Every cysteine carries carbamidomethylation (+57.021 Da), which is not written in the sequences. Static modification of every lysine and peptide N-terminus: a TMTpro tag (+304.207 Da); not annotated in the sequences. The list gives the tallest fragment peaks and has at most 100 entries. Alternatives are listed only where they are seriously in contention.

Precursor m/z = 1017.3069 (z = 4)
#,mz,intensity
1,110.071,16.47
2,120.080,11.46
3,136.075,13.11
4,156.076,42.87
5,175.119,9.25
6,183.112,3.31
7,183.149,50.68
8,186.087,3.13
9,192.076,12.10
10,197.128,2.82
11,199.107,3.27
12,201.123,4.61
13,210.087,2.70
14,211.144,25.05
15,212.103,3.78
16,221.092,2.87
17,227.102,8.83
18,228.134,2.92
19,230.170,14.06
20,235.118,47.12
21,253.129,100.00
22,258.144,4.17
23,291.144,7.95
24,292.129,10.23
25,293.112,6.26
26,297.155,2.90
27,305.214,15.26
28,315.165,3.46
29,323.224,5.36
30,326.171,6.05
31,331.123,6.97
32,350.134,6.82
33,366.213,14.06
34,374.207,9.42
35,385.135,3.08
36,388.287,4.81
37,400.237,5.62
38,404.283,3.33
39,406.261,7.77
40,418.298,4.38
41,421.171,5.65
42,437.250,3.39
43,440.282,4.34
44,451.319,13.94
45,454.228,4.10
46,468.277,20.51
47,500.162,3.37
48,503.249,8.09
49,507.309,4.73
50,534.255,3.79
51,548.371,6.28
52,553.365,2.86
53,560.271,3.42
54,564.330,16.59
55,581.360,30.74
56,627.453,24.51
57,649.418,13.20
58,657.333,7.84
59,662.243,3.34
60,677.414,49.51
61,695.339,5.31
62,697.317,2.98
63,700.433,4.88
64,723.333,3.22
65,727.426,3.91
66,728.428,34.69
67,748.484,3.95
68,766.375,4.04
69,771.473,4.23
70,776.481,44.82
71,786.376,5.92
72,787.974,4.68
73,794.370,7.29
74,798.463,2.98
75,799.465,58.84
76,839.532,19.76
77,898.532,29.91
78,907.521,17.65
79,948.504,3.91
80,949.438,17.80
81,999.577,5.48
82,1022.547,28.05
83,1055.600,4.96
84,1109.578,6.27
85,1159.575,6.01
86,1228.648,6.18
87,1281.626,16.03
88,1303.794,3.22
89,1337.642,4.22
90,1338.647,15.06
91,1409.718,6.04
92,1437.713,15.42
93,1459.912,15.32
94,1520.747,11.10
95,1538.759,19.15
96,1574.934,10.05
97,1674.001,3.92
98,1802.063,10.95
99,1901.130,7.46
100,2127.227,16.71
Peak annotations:
175.119: y1 +R
627.453: y5
839.532: y7 +PD
1459.912: y10 +TSK
1574.934: y11 +D
787.974: y11++
1674.001: y12 +V
1802.063: y13 +Q
1901.130: y14 +V
2127.227: y16 +PE
468.277: b1 +Y
581.360: b2 +L
728.428: b3 +F
799.465: b4 +A
898.532: b5 +V
999.577: b6 +T
1228.648: b9 +GN[Deamidated]G
1055.600: y16-NH3++
440.282: a1
553.365: a2
700.433: a3
771.473: a4
258.144: int. VTG
326.171: int. PEV
331.123: int. TGN[Deamidated]G
454.228: int. PEVQ
120.080: F immonium
136.075: Y immonium
305.214: intact tag
Proposed sequence: YLFAVTGN[Deamidated]GLANQGNNPEVQVDTSKPDILILR, probability 0.95
PTMs: deamidation on N8; Elemental formula: C169[13C]14H295N43[15N]4O56; Precursor error: -1.2 ppm; Matched intensity: 32%; Cleavages seen: 16 of 31; Species: Mus musculus; Precursor neutral mass: 4065.198 Da; Order taken from the database: G7-G9, L10-N16, P17-E18, T23-K25, P26-D27

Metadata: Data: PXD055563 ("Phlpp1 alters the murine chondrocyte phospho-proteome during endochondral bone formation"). Origin (species): Mus musculus. Experimental condition: material: chondrocytes; extract: total protein (unenriched); fraction: 01. The enzyme used for digestion was trypsin. Data acquired on Orbitrap Fusion Lumos.